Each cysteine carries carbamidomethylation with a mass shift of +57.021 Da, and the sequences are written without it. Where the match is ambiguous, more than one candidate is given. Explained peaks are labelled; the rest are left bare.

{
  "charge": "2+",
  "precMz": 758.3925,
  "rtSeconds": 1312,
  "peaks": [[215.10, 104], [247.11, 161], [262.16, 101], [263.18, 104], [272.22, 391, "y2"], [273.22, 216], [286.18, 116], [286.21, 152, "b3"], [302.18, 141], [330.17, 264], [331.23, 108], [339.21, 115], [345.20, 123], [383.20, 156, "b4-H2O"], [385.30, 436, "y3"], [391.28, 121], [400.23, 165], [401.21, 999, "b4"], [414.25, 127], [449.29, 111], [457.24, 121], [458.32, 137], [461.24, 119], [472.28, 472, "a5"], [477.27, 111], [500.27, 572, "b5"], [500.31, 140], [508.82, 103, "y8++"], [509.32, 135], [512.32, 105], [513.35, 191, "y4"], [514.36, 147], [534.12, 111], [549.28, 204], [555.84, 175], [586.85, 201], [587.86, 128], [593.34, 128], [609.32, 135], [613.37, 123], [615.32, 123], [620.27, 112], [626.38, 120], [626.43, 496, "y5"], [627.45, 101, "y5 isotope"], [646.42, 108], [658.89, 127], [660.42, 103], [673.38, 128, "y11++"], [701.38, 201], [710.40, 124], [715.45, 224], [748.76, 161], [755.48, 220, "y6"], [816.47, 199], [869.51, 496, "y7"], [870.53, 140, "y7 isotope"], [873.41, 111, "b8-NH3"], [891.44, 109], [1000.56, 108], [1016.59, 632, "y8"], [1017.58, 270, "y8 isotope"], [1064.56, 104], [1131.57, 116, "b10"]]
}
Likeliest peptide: AVDDVFNELQLPR (confidence 99%)
PTMs: none
Formula: C67H106N18O22
Theoretical neutral mass: 1514.7729 Da
Precursor error: -1.6 ppm
Bonds covered: 10 of 12
Protein: 5-aminolevulinate synthase, mitochondrial (HEM1, P09950)
Termini: one end was not made by the enzyme
Residues whose order the peaks leave open: A1-V2, P12-R13

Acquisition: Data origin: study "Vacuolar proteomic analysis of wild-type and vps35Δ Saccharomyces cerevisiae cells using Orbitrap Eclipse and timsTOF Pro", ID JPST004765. The sample comes from Saccharomyces cerevisiae. Sample conditions: strain: BY4741; material: isolated vacuoles; genotype: vps35 deletion; time: stationary phase. Proteolytic enzyme: trypsin. Low-resolution MS/MS; allow 0.5 m/z on fragment masses.